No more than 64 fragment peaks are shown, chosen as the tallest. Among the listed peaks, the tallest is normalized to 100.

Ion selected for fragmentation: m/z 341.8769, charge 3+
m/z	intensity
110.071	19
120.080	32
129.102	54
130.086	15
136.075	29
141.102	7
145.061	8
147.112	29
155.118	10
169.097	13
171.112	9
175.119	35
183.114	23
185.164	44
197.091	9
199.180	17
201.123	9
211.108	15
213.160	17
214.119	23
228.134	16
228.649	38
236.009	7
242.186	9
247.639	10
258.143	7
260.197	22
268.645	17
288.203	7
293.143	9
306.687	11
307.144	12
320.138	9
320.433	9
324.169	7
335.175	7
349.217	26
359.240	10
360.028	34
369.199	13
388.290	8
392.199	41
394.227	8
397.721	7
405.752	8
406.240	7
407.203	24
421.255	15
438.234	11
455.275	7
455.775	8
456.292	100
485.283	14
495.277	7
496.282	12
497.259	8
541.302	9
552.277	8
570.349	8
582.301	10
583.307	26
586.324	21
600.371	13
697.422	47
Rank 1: IVNPPKDLK
Confidence: 99%
Modified residues: none
Chemical formula: C47H82N12O13
Precursor mass error: -3.5 ppm
Share of listed intensity explained: 27%
Neutral mass: 1022.609 Da
Fragment ions: 129.102 is y1-H2O, 130.086 is y1-NH3, 147.112 is y1, 185.164 is a2, 213.160 is b2, 242.186 is y2-H2O, 260.197 is y2, 349.217 is y6²⁺, 397.721 is y7-NH3²⁺, 406.240 is y7²⁺, 438.234 is int PPKD, 455.775 is y8²⁺, 600.371 is y5, 697.422 is y6

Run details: Sample origin: Cricetulus griseus. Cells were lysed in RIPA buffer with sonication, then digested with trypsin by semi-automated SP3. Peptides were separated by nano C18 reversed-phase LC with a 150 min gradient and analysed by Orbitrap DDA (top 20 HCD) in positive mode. Sample details: strain: CHO-K1 (monoclonal antibody producing); material: cells; medium: SFM-II; treatment: 37 °C (no shift). The proteins underwent trypsin digestion. The instrument in this experiment was Orbitrap Eclipse; ions were fragmented by HCD.